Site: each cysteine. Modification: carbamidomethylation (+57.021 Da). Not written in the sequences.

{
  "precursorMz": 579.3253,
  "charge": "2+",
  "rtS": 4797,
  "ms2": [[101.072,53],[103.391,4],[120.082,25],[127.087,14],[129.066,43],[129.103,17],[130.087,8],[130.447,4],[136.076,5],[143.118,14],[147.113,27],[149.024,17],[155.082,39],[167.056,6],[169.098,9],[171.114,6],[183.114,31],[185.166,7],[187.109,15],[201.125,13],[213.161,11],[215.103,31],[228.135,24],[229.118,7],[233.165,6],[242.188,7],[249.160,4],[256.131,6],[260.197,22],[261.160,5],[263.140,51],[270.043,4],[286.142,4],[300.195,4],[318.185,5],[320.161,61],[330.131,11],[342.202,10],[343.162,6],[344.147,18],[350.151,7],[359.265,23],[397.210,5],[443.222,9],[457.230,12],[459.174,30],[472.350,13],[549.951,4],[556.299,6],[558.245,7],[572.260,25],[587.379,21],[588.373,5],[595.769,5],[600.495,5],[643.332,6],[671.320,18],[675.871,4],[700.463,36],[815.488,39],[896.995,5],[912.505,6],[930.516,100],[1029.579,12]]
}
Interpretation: GAVDDLDLVLK
ID confidence: very high
Other candidates: none
Mods: none
Elemental formula: C51H88N12O18
Calculated mass: 1156.6340 Da
Error: +1.8 ppm
Bonds covered: 9 of 10
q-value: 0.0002
Protein: Serine decarboxylase (AXG93_1420s1010, A0A176VWP5)
Residues: 282-292
Observed mass: 1156.636 Da
Stretches of unproven order: G1-A2
Fragment matches:
* 147.113 = y1 +K
* 260.197 = y2 +L
* 359.265 = y3 +V
* 472.350 = y4 +L
* 587.379 = y5 +D
* 700.463 = y6 +L
* 815.488 = y7 +D
* 930.516 = y8 +D
* 1029.579 = y9 +V
* 129.066 = b2 +GA
* 228.135 = b3 +V
* 343.162 = b4 +D
* 129.103 = y1-H2O
* 130.087 = y1-NH3
* 242.188 = y2-H2O
* 912.505 = y8-H2O
* 101.072 = a2
* 143.118 = internal-AV-CO
* 171.114 = internal-AV
* 185.166 = internal-LV-CO
* 187.109 = internal-VD-CO
* 201.125 = internal-DL-CO
* 213.161 = internal-LV
* 215.103 = internal-VD
* 229.118 = internal-DL
* 286.142 = internal-AVD
* 330.131 = internal-VDD
* 342.202 = internal-LDL
* 344.147 = internal-DDL
* 457.230 = internal-DLDL
* 459.174 = internal-DDLD

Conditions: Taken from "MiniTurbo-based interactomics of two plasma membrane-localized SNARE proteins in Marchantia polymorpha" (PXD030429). The origin of the sample is Marchantia polymorpha. Streptavidin or Myc-Trap pulldown, on-bead trypsin digestion, stage-tip desalting; nanoLC C18 (EASY-nLC) coupled to Q Exactive (Plus), DDA Top10/Top15 HCD. Digested with trypsin. Precursors were fragmented using HCD; instrument: Q Exactive.